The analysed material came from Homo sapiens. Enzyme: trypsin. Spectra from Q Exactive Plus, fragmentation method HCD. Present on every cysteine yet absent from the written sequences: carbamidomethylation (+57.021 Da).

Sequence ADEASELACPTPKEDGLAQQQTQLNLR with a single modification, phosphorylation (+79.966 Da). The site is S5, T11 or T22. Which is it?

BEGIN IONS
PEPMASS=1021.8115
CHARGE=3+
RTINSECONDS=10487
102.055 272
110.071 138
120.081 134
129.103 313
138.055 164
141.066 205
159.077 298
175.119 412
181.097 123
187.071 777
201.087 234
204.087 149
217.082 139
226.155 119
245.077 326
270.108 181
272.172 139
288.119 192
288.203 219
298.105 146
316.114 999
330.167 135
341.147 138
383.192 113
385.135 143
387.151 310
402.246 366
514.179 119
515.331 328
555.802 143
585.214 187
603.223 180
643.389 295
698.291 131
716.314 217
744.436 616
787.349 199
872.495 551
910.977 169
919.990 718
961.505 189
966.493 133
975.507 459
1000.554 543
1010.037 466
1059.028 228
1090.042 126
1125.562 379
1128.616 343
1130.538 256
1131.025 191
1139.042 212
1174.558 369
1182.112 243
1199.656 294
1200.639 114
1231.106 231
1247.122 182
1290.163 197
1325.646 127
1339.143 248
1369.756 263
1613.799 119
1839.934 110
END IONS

The site that agrees with y18++ at 1059.028, y20++ at 1174.558 and y21++ at 1231.106 is T11 and not S5. Checked against y6 at 744.436, y7 at 872.495 and y16++ at 919.990: T11 fits, no fit for T22. Position of the modification: T11. Written out: ADEASELACPT(ph)PKEDGLAQQQTQLNLR.

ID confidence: almost certain, 99%
Assignments:
| m/z | ion |
|---|---|
| 102.055 | imm E |
| 159.077 | a2 |
| 175.119 | y1 |
| 187.071 | b2 |
| 201.087 | int(EA) |
| 217.082 | int(SE) |
| 226.155 | int(PK) |
| 245.077 | int(DE) |
| 288.119 | a3 |
| 288.203 | y2 |
| 298.105 | b3-H2O |
| 316.114 | b3 |
| 330.167 | int(SEL) |
| 387.151 | b4 |
| 402.246 | y3 |
| 515.331 | y4 |
| 555.802 | y9-H2O++ |
| 585.214 | b6-H2O |
| 603.223 | b6 |
| 643.389 | y5 |
| 698.291 | b7-H2O |
| 716.314 | b7 |
| 744.436 | y6 |
| 787.349 | b8 |
| 872.495 | y7 |
| 910.977 | y16-H2O++ |
| 919.990 | y16++ |
| 961.505 | y17-H3PO4++ |
| 1000.554 | y8 |
| 1010.037 | y18-H3PO4++ |
| 1059.028 | y18++ |
| 1090.042 | y19-H3PO4++ |
| 1125.562 | y20-H3PO4++ |
| 1128.616 | y9 |
| 1130.538 | y19-NH3++ |
| 1139.042 | y19++ |
| 1174.558 | y20++ |
| 1182.112 | y21-H3PO4++ |
| 1199.656 | y10 |
| 1231.106 | y21++ |
| 1290.163 | y23-H3PO4++ |
| 1339.143 | y23++ |
| 1369.756 | y12 |